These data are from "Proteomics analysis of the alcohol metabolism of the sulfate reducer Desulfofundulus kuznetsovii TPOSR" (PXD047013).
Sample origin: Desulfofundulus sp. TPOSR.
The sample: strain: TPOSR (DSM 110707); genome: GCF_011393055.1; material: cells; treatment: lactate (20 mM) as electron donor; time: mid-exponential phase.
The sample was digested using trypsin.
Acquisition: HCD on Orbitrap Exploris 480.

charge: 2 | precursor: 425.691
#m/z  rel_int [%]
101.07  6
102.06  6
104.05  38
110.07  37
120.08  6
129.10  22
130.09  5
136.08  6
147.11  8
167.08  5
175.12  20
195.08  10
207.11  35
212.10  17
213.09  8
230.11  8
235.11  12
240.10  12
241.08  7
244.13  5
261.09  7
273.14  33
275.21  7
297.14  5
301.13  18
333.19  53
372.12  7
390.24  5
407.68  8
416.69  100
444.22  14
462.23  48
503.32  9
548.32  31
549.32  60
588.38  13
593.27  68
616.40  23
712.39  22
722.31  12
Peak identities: y1 175.12, y3 333.19, y4 462.23, y5 593.27, y5(2+) 297.14, y6 722.31, y4-H2O 444.22, b2-H2O 240.10, b2-NH3 241.08, b3-NH3 372.12, a1 101.07, a2 230.11, p-H2O(2+) 416.69, internal-EM 261.09, imm. E 102.06, imm. M 104.05
Matches:
- QEMEGTR, 99%
Modified residues: none | Explained intensity: 50% | Cleavages seen: 5 of 6 | Neutral mass: 849.367 Da | Peptide ends: one end was not made by the enzyme | Stretches of unproven order: G5-T6